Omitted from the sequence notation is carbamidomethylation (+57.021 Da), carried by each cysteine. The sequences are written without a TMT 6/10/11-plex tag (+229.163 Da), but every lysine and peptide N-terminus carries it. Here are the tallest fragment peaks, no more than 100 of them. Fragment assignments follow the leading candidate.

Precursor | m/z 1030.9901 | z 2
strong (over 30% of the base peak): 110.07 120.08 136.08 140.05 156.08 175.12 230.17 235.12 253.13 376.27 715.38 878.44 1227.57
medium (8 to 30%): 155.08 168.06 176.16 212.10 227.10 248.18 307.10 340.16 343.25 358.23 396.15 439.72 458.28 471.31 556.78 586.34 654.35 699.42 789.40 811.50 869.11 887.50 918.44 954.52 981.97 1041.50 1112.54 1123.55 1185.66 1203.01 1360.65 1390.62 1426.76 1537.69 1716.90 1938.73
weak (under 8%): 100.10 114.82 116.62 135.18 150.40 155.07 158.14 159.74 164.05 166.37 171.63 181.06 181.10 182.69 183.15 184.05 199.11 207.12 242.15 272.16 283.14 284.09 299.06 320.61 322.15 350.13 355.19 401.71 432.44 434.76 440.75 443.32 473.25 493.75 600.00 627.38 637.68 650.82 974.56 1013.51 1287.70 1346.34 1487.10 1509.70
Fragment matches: 156.08 (y1) | 253.13 (y2) | 340.16 (y3) | 458.28 (b2) | 586.34 (b3) | 715.38 (b4) | 878.44 (b5) | 1041.50 (b6) | 1112.54 (b7) | 1227.57 (b8) | 1390.62 (b9) | 1537.69 (b10) | 235.12 (y2-H2O) | 322.15 (y3-H2O) | 1013.51 (a6) | 1509.70 (a10) | 272.16 (int AIS) | 350.13 (int YAD) | 110.07 (imm H) | 120.08 (imm F) | 136.08 (imm Y) | 230.17 (whole tag)
ID: EVQEYYADYFAISPH
Match confidence: high
Modified residues: only the fixed ones; Calculated mass: 2059.9730 Da; Explained intensity: 53%; Cleavages seen: 12 of 14; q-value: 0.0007; Protein: Vacuolar protein sorting-associated protein 45 (NEMVEDRAFT_v1g229729, A7S9U5); Position in protein: 121-135; Species: Nematostella vectensis; Precursor neutral mass: 2059.966 Da; Specificity: one end was not made by the enzyme; Residues whose order the peaks leave open: E1-V2, A11-I12

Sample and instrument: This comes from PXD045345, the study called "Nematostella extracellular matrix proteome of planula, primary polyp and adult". Sampled organism(s): Nematostella vectensis. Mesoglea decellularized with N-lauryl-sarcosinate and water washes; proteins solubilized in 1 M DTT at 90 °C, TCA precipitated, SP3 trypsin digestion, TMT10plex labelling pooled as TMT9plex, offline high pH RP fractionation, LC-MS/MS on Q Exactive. Recorded for this sample: material: decellularized mesoglea (extracellular matrix). The proteins underwent trypsin digestion. Run on Q Exactive.